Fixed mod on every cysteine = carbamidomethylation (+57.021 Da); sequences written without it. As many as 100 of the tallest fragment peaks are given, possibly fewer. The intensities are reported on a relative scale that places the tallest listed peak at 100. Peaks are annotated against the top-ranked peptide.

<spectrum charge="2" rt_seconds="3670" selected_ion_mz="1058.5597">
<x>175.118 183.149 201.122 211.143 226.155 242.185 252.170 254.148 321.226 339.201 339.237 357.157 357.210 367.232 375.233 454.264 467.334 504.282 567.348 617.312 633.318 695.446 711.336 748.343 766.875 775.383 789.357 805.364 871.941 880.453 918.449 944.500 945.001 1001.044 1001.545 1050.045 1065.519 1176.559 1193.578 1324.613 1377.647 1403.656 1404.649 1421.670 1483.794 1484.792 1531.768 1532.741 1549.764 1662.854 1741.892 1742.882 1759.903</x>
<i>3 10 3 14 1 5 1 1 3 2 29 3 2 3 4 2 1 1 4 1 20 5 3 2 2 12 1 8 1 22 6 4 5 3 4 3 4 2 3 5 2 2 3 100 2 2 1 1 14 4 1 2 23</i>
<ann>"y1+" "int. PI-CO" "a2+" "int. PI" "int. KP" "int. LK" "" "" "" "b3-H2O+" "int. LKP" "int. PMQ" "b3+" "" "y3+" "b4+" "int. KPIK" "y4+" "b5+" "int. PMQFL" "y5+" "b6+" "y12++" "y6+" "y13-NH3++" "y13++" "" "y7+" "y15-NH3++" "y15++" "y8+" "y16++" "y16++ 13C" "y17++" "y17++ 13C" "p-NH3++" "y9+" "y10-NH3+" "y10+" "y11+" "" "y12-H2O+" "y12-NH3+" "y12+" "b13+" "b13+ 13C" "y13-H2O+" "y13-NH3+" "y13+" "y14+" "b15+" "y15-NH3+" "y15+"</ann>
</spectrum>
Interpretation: N(deam)LKPIKPMQFLGDEETVR (98%)
Molecular formula: C94H154N24O29S
Calculated monoisotopic mass: 2115.1034 Da
Precursor error: +0.7 ppm
Bond coverage: 16 of 17
Protein match: Phosphoglycerate mutase 1 (PGAM1, P18669)
Position in protein: 223-240
Measured neutral mass: 2115.105 Da
Stretches of unproven order: T16-V17

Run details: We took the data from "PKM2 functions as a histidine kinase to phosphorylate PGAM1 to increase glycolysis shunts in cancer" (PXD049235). The sample was sourced from Homo sapiens. The sample: strain: A549; material: cells; extract: PGAM1 immunoprecipitate, in-gel digest. The digesting enzyme was trypsin. The peptide ions were fragmented by HCD; the mass spectrometer was Q Exactive HF.